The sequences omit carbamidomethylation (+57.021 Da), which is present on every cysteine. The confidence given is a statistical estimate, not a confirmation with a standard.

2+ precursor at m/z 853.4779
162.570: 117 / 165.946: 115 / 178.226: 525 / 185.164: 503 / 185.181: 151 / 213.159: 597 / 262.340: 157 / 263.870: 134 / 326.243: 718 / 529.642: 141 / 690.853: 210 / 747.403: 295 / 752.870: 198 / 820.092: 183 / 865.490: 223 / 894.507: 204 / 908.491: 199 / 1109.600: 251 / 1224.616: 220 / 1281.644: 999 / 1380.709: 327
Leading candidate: LVLVGDGGTGK[GG]TTFVK (confidence 80%); alternatively LVLVGDGGTGKTTFVK[GG] (confidence 10%)
The peaks do not settle the modification site.
From protein: GTP-binding nuclear protein Ran (RAN, P62826)
Measured neutral mass: 1704.941 Da
Annotated peaks under the best match: 185.164: a2; 213.159: b2; 326.243: b3; 690.853: y13++; 747.403: y14++; 894.507: y7; 1109.600: y10; 1224.616: y11; 1281.644: y12; 1380.709: y13

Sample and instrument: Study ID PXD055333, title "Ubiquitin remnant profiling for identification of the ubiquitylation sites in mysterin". Sample origin: Homo sapiens. Conditions of this sample: strain: HEK293T; material: cells; extract: K-ε-GG ubiquitin remnant peptide enrichment. Digest: trypsin. Fragmentation: HCD; instrument: Orbitrap Fusion Lumos.